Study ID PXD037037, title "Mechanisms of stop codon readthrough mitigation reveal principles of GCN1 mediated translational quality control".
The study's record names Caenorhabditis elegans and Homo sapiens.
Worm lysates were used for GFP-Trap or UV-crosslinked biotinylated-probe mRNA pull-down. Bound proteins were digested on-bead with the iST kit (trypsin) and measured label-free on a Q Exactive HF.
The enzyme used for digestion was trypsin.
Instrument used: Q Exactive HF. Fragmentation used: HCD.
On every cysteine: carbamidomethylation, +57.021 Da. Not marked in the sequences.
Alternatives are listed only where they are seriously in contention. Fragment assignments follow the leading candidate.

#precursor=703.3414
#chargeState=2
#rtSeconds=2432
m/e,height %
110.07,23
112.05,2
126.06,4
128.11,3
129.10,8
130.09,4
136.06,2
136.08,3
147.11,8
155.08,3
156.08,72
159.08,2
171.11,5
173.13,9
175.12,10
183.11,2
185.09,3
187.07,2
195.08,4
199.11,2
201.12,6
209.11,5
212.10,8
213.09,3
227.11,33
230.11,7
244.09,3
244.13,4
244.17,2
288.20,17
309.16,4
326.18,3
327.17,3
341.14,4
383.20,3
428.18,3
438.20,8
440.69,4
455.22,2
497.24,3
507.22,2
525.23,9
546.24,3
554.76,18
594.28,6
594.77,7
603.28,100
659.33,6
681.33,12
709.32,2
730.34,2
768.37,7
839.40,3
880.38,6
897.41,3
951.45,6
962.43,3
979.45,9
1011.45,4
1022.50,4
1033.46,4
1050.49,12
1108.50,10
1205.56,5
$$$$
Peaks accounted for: 110.07 is imm(H), 156.08 is y1+, 171.11 is int(VA), 173.13 is a2+, 183.11 is b2-H2O+, 185.09 is int(SP), 199.11 is int(TP), 201.12 is b2+, 212.10 is int(PN), 227.11 is y2+, 244.09 is int(NE), 309.16 is int(PPN), 383.20 is y4+, 428.18 is int(PNES), 438.20 is int(PPNE), 440.69 is y9-NH3++, 455.22 is int(PSNGV), 497.24 is y5+, 525.23 is int(PPNES), 546.24 is y11-NH3++, 554.76 is y11++, 594.28 is y12-H2O++, 594.77 is y12-NH3++, 603.28 is y12++, 681.33 is y7+, 768.37 is y8+, 880.38 is y9-NH3+, 897.41 is y9+, 1011.45 is y10+, 1108.50 is y11+, 1205.56 is y12+
Peptide call: VTPPNESPSNGVAH
Conf.: firm, 99%
Chemical formula: C59H92N18O22
Precursor error: +3.5 ppm
Cleavages seen: 10 of 13
Species: Caenorhabditis elegans
Neutral mass: 1404.668 Da
Order not shown by the fragments: V1-T2, P8-S9, G11-V12